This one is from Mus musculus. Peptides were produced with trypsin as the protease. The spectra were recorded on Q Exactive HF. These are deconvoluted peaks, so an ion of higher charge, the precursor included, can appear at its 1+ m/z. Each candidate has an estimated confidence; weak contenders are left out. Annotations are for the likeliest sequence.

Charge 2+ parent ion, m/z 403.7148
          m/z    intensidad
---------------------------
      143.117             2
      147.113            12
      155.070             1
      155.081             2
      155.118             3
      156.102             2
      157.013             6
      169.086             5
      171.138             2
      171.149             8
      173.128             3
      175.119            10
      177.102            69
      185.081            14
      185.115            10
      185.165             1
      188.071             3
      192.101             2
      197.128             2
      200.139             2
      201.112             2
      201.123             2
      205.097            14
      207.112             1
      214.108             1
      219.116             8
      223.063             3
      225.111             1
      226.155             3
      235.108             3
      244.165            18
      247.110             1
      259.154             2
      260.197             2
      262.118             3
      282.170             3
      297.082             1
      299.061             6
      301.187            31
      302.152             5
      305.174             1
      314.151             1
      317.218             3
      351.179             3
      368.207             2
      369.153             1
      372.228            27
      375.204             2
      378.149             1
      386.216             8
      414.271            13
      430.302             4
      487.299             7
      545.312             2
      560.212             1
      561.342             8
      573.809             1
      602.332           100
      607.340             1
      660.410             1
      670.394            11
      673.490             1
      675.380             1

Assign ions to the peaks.
147.11: y1 | 244.17: y2 | 301.19: y3 | 414.27: y4 | 545.31: y5 | 602.33: y6 | 375.20: y7²⁺ | 205.10: b2 | 262.12: b3 | 226.16: y2-H2O | 177.10: a2 | 155.08: int. GP | 302.15: int. GMI

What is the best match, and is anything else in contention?
GFGMIGPK, probability 99%

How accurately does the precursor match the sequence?
The error is -0.7 ppm, given a calculated m/z of 403.7151.

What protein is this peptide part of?
Transmembrane protein 214 (Tmem214, Q8BM55), residues 311 to 318.